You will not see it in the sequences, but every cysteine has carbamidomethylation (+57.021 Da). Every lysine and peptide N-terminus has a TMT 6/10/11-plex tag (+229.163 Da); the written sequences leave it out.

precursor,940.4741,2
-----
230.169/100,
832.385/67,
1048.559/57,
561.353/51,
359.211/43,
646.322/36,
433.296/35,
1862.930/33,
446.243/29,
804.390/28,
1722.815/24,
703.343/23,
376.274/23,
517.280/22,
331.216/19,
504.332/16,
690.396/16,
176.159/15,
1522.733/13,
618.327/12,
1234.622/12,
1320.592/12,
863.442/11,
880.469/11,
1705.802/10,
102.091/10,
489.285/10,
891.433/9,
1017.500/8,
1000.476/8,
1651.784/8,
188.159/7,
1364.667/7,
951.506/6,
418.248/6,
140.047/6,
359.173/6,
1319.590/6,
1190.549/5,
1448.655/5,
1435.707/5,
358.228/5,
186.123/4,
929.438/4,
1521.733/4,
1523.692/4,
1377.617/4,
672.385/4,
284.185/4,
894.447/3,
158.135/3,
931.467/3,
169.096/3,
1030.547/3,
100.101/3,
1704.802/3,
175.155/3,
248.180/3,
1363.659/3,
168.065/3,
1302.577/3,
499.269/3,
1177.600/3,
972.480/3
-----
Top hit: ESAEGEPAW(kyn)EGAGK, fairly high, 90%
Error: -1.5 ppm
Bonds covered: 13 of 13
Residues the ladder does not order: none
Labelled peaks:
-----
230.169/100 "cleaved tag",
832.385/67 "b(6)",
1048.559/57 "y(8)",
561.353/51 "y(4)",
359.211/43 "b(1)",
646.322/36 "b(4)",
433.296/35 "y(2)",
1862.930/33 "n/a",
446.243/29 "b(2)",
804.390/28 "a(6)",
1722.815/24 "n/a",
703.343/23 "b(5)",
376.274/23 "y(1)",
517.280/22 "b(3)",
331.216/19 "a(1)",
504.332/16 "y(3)",
690.396/16 "y(5)",
176.159/15 "n/a",
1522.733/13 "n/a",
618.327/12 "a(4)",
1234.622/12 "y(10)",
1320.592/12 "n/a",
863.442/11 "y(6)-NH3",
880.469/11 "y(6)",
1705.802/10 "n/a",
102.091/10 "n/a",
489.285/10 "a(3)",
891.433/9 "n/a",
1017.500/8 "n/a",
1000.476/8 "b(8)",
1651.784/8 "n/a",
188.159/7 "n/a",
1364.667/7 "n/a",
951.506/6 "y(7)",
418.248/6 "a(2)",
140.047/6 "n/a",
359.173/6 "int PAW(kyn)",
1319.590/6 "b(10)",
1190.549/5 "b(9)",
1448.655/5 "n/a",
1435.707/5 "n/a",
358.228/5 "n/a",
186.123/4 "n/a",
929.438/4 "b(7)",
1521.733/4 "y(13)",
1523.692/4 "n/a",
1377.617/4 "n/a",
672.385/4 "y(5)-H2O",
284.185/4 "n/a",
894.447/3 "n/a",
158.135/3 "n/a",
931.467/3 "precursor-H2O 2+",
169.096/3 "int PA",
1030.547/3 "y(8)-H2O",
100.101/3 "n/a",
1704.802/3 "n/a",
175.155/3 "n/a",
248.180/3 "n/a",
1363.659/3 "y(11)",
168.065/3 "n/a",
1302.577/3 "n/a",
499.269/3 "b(3)-H2O",
1177.600/3 "y(9)",
972.480/3 "a(8)"
-----

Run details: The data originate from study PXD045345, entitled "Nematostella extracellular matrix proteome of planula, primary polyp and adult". organism=Nematostella vectensis. Recorded for this sample: material: decellularized mesoglea (extracellular matrix). Proteins were subjected to digestion with trypsin. The measurements were made on Q Exactive.